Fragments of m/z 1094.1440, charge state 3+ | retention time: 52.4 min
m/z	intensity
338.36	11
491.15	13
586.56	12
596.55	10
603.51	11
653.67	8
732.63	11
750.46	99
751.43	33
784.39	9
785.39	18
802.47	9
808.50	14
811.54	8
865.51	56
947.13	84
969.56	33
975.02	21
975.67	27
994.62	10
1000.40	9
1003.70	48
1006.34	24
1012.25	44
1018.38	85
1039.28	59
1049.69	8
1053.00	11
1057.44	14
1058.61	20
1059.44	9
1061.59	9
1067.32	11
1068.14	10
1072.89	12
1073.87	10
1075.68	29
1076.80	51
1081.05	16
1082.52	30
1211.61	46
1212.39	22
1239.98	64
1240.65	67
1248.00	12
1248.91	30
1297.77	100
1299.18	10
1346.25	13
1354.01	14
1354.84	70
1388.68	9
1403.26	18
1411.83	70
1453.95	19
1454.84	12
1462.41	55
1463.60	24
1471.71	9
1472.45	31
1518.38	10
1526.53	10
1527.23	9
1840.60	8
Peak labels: 338.36 is y2, 811.54 is y6, 596.55 is y10++, 865.51 is y14++, 947.13 is y15++, 1003.70 is y16++, 1039.28 is y17++, 1211.61 is y20++, 1239.98 is y21++, 1297.77 is y22++, 1354.84 is y23++, 1411.83 is y24++, 1462.41 is y25++, 1526.53 is y26++, 1018.38 is y26+++, 802.47 is b7, 1388.68 is b13, 1472.45 is b26++, 994.62 is y16-H2O++, 1049.69 is y27-H2O+++, 784.39 is b7-H2O, 785.39 is b7-NH3, 808.50 is y13++ or y20+++
Call: DIETNNN(+0.98)GPFTALYNYM(+15.99)NSGHVQTEDYR [very likely, 85%] or DIETN(+0.98)NNGPFTALYNYM(+15.99)NSGHVQTEDYR [long shot, 5%]
The fragments leave the site open.
Chemical formula: C140H202N38O52S
Calculated mass: 3279.4051 Da
Mass error: +1.5 ppm
Intensity explained: 51%
Cleavages seen: 14 of 27
Neutral mass: 3279.410 Da

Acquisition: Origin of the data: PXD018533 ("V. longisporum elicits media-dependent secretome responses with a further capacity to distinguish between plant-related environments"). Taxon: Verticillium longisporum. Conditions of this sample: strain: Vl43; material: culture supernatant (exoproteome); medium: simulated xylem medium; time: 4 days in test medium after 4 days pre-culture. Digestion enzyme: trypsin. Which instrument and fragmentation? LTQ Orbitrap Velos and CID. Fragments were measured at unit resolution, so match them within 0.5 m/z.